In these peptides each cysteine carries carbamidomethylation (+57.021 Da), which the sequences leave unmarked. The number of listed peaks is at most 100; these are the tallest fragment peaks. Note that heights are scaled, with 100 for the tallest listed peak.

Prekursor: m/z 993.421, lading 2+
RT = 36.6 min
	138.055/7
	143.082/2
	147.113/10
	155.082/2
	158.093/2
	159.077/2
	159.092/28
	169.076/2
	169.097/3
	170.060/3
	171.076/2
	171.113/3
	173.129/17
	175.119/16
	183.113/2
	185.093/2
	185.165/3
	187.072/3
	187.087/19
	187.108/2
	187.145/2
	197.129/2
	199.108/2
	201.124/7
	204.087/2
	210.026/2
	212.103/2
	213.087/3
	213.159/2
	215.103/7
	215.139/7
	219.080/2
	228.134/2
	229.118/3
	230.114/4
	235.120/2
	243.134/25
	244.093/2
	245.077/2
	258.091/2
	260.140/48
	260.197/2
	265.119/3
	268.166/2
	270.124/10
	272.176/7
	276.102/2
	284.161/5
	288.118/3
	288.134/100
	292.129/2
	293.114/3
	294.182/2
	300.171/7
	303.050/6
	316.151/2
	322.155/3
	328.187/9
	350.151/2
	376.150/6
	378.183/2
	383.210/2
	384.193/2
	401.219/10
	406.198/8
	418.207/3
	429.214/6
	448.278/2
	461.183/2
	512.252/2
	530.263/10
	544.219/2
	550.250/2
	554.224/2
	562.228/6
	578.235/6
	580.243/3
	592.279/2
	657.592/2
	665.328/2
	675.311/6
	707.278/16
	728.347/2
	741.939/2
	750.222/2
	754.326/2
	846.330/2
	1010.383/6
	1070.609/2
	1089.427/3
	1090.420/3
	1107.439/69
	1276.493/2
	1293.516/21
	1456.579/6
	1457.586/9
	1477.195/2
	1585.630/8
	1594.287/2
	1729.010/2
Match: TWIEYWPTSDECNER
Confidence in the match: firm
Mods: only the fixed ones
Elemental formula: C87H120N22O30S
Theoretical neutral mass: 1984.8261 Da
Explained intensity: 69%
Backbone bonds with an ion: 10 of 14
Precursor neutral mass: 1984.827 Da
Order not shown by the fragments: T1-W2, T8-D10, N13-E14
Matched peaks:
| m/z | ion |
|---|---|
| 288.134 | b2 |
| 1107.439 | y9 |
| 260.140 | a2 |
| 159.092 | imm(W) |
| 243.134 | internal IE |
| 1293.516 | y10 |
| 175.119 | y1 |
| 707.278 | y5 |
| 401.219 | b3 |
| 530.263 | b4 |
| 270.124 | b2-H2O |
| 1457.586 | y11 isotope |
| 406.198 | internal IEY |
| 1585.630 | y12 |
| 272.176 | internal WI-CO |
| 215.139 | internal IE-CO |
| 300.171 | internal WI |
| 1010.383 | y8 |
| 675.311 | b5-H2O |
| 1456.579 | y11 |
| 429.214 | internal WIE |
| 578.235 | y4 |
| 322.155 | internal YW-CO |
| 171.113 | internal PT-CO |
| 1090.420 | y9-NH3 |
| 293.114 | internal EY |
| 418.207 | y3 |
| 265.119 | internal EY-CO |
| 1089.427 | y9-H2O |
| 383.210 | b3-H2O |
| 1276.493 | y10-NH3 |
| 244.093 | internal NE |
| 158.093 | y1-NH3 |
| 512.252 | b4-H2O |
| 592.279 | internal WIEY |
| 245.077 | internal DE |
| 350.151 | internal YW |
| 554.224 | y9^2+ |
| 199.108 | internal PT |

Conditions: Proteolysis was carried out with trypsin. These are HCD spectra acquired on Q Exactive.